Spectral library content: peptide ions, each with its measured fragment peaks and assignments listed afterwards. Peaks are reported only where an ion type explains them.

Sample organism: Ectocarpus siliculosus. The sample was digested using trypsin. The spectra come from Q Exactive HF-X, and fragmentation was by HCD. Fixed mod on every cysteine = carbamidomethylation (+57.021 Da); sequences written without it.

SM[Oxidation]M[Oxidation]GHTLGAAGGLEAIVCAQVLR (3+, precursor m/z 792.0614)
175.119 262 y1
288.203 107 y2
486.202 245 b10-18^2+
515.333 151 y4
543.227 97 b12-18^2+
552.234 382 b12^2+
586.372 247 y5
608.775 152 b13^2+
673.297 263 b14^2+
708.813 148 b15^2+
746.399 709 y6
845.467 999 y7
958.557 400 y8
989.420 121 b10
1029.593 357 y9
1103.459 265 b12
1158.632 247 y10
ID confidence: 99%

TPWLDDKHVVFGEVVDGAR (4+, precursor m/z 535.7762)
158.093 68 y1-17
159.092 186 immonium W
171.113 140 a2
175.119 238 y1
199.108 88 b2
205.097 47 FG internal
219.149 92 VF-28 internal
247.142 43 VF internal
303.178 770 y3
334.140 51 FGE internal
385.187 109 b3
401.177 62 y4-17
418.205 999 y4
498.271 65 b4
517.274 568 y5
546.777 52 b9^2+
596.309 70 b10^2+
616.339 82 y6
669.842 54 b11^2+
680.352 43 y18^3+
698.354 77 b12^2+
762.879 266 b13^2+
812.408 61 b14^2+
ID confidence: 99%

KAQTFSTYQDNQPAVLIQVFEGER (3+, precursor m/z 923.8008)
226.118 63 QP internal
230.077 65 DN internal
242.150 52 IQ internal
243.109 44 NQ internal
268.165 211 PAV internal
292.130 55 YQ internal
328.198 83 b3
358.135 88 QDN internal
361.183 191 y3
429.246 50 b4
490.225 121 y4
494.333 44 PAVLI internal
576.314 151 b5
637.293 352 y5
642.797 69 b11^2+
663.348 84 b6
679.381 107 y12^2+
698.316 86 b12-17^2+
706.825 267 b12^2+
734.406 61 y13-18^2+
736.361 312 y6
746.379 78 b7-18
755.350 55 b13^2+
764.394 151 b7
782.356 60 b14-17^2+
790.870 42 b14^2+
791.370 66 b14^2+ M+1
846.412 55 y7-18
847.399 110 y7-17
864.421 645 y7
927.457 178 b8
977.505 649 y8
1055.518 159 b9
1090.588 685 y9
1170.544 161 b10
1189.659 295 y10
1260.696 164 y11
1284.582 116 b11
1357.747 999 y12
1394.639 43 b12-18
1395.620 92 b12-17
1412.644 294 b12
ID confidence: 99%